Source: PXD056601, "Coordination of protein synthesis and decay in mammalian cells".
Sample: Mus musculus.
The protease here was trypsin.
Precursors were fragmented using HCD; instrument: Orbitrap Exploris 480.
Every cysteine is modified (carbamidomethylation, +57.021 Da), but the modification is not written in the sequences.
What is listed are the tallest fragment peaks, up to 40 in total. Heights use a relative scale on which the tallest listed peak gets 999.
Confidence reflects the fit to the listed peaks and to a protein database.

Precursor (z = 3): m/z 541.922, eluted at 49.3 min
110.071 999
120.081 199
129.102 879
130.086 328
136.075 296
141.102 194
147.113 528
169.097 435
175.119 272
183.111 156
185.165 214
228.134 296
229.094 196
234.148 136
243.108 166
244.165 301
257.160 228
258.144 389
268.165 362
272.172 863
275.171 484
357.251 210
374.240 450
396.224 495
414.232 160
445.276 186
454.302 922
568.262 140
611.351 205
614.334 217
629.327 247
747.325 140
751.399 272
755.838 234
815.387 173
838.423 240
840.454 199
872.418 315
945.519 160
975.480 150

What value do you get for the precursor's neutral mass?
Applying (m/z − 1.00728) × 3 yields 1622.744 Da.

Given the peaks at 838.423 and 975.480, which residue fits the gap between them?
The gap is 137.057, which matches histidine (H), residue mass 137.059.

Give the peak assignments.
147.113 y1, 357.251 y3, 454.302 y4, 614.334 y5, 751.399 y6, 838.423 y7, 975.480 y8, 568.262 y9++, 755.838 y12++, 228.134 b2, 129.102 y1-H2O, 130.086 y1-NH3, 747.325 y12-NH3++, 110.071 imm. H, 120.081 imm. F

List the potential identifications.
INNFCHSHCPPIK - firm

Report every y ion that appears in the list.
y1, y3, y4, y5, y6, y7, y8, y9 and y12.

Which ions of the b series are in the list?
b2.